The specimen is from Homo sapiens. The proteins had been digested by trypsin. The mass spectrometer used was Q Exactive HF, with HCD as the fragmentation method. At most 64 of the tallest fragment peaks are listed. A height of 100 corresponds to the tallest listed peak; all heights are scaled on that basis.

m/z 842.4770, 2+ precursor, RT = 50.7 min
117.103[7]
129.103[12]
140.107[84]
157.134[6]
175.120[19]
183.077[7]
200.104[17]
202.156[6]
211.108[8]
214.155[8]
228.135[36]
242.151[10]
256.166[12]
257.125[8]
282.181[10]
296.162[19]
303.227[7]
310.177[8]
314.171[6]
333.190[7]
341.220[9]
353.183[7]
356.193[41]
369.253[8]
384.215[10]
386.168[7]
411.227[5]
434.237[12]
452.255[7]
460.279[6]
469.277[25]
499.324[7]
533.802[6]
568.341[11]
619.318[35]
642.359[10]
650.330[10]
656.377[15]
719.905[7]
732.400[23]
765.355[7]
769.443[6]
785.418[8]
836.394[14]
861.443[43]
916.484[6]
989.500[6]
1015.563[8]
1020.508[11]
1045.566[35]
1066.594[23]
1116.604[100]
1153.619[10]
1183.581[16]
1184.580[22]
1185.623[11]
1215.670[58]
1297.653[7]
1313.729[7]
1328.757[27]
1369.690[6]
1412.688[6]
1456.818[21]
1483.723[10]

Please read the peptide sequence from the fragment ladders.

Precursor at m/z 842.4770 and 2+, hence neutral mass 1682.939 Da.

With water plus a proton (19.018) as the starting point, the y ladder from the C-terminus reads:
y1 175.120: +156.102 = R
y3 333.190: +158.070 = maybe A + S, or G + T; order not shown
y4 434.237: +101.047 = T
y6 619.318: +185.081 = maybe A + N, or G + Q; order not shown
y7 732.400: +113.082 = L/I
y8 861.443: +129.043 = E
y ion 1045.566: +184.123 = maybe A + L/I; order not shown
y ion 1116.604: +71.038 = A
y ion 1215.670: +99.066 = V
y ion 1328.757: +113.087 = L/I
y ion 1456.818: +128.061 = Q
Spacing between the final y ion and MH+: 227.13 = maybe A + R, or L/I + N, or Q + V; order not shown

Here is the b series, read from the N-terminus and starting from a proton (1.007):
b2 228.135: +227.128 = maybe A + R, or L/I + N, or Q + V; order not shown
b3 356.193: +128.058 = Q
b4 469.277: +113.084 = L/I
b5 568.341: +99.064 = V

That gives [gap 227.128]QLVA[gap 184.123]EL[gap 185.081]T[gap 158.070]R; these steps do not settle the rest. I and L are not distinguished.

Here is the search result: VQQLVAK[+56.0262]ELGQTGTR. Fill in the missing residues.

VQ weighs 227.127, for the gap of 227.128.
K[+56.0262] weighs 184.121, for the gap of 184.123.
GQ weighs 185.080, for the gap of 185.081.
GT weighs 158.069, for the gap of 158.070.
Whole peptide: calculated 1682.932 Da, measured 1682.939.

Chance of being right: 90%
Peak annotations: 175.120 is y1, 211.108 is b2-NH3, 214.155 is internal-QL-CO, 228.135 is b2, 242.151 is internal-QL, 256.166 is internal-AK[+56.0262], 257.125 is internal-QQ, 296.162 is internal-K[+56.0262]E-H2O, 314.171 is internal-K[+56.0262]E, 333.190 is y3, 341.220 is internal-QLV, 356.193 is b3, 434.237 is y4, 452.255 is b4-NH3, 469.277 is b4, 568.341 is b5, 619.318 is y6, 719.905 is y13-H2O++, 732.400 is y7, 861.443 is y8, 1045.566 is y9, 1116.604 is y10, 1215.670 is y11, 1328.757 is y12, 1456.818 is y13